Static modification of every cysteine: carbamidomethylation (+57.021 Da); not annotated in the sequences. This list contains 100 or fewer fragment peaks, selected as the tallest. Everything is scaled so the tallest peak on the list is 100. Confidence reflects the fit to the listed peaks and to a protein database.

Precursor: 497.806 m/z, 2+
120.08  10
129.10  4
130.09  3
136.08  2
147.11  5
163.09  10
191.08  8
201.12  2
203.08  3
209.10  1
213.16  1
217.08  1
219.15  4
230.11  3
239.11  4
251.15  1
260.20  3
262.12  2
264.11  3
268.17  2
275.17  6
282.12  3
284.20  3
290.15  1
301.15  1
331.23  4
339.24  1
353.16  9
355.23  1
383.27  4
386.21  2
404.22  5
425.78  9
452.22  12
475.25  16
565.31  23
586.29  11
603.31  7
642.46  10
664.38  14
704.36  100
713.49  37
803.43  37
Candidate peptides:
- [+43.0058]-THAVLVALK, 90%
Chemical formula: C45H79N13O12; Monoisotopic mass: 993.5971 Da; Explained intensity: 37%; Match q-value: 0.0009; Neutral mass: 993.597 Da
Fragment ions: 129.10: y1-H2O, 130.09: y1-NH3, 147.11: y1, 260.20: y2, 264.11: b2-H2O, 282.12: b2, 284.20: int AVL, 331.23: y3, 353.16: b3, 383.27: int AVLV, 425.78: y8^2, 452.22: b4, 565.31: b5, 642.46: y6, 664.38: b6, 713.49: y7

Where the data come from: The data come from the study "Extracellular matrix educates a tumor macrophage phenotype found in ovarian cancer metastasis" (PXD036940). The material is from Homo sapiens. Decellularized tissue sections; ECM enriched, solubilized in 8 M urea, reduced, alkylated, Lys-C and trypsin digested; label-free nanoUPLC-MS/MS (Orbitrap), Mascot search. Sample details: clinical group: ovarian cancer metastasis; extract: ECM enrichment, urea solubilization, trypsin digest. The enzyme used for digestion was trypsin. Note that the instrument was Q Exactive.